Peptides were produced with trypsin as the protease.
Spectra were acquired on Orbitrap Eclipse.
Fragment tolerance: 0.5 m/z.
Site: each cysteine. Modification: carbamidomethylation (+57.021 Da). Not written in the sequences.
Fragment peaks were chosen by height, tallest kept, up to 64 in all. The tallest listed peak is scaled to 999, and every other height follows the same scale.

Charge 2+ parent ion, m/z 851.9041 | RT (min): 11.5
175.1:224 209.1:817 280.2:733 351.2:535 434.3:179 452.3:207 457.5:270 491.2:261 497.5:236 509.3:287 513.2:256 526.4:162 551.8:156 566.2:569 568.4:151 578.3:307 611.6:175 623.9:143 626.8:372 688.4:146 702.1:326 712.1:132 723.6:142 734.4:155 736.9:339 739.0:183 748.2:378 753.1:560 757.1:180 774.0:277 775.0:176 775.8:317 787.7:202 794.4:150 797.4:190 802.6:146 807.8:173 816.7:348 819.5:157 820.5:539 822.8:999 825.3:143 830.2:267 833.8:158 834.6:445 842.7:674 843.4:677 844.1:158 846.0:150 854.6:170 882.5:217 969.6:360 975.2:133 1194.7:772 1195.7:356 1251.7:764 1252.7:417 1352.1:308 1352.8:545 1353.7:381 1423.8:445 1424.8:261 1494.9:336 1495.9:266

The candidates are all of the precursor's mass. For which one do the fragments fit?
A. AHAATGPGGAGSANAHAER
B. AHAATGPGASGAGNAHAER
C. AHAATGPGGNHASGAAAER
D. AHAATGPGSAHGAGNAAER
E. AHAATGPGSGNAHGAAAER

B
Matched b and y fragment ions: 14 for A, 18 for B, 15 for C, 16 for D and 15 for E.

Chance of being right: 99%
Peak assignments:
175.1: y1
825.3: y8
882.5: y9
969.6: y10
1194.7: y13
1251.7: y14
1352.8: y15
1423.8: y16
1494.9: y17
748.2: y17^2
816.7: y18^2
209.1: b2
280.2: b3
351.2: b4
452.3: b5
509.3: b6
734.4: b9
739.0: y17-18^2
434.3: b5-18
491.2: b6-18
842.7: p-18^2
1195.7: y13+i
1252.7: y14+i
1353.7: y15+i
1424.8: y16+i
1495.9: y17+i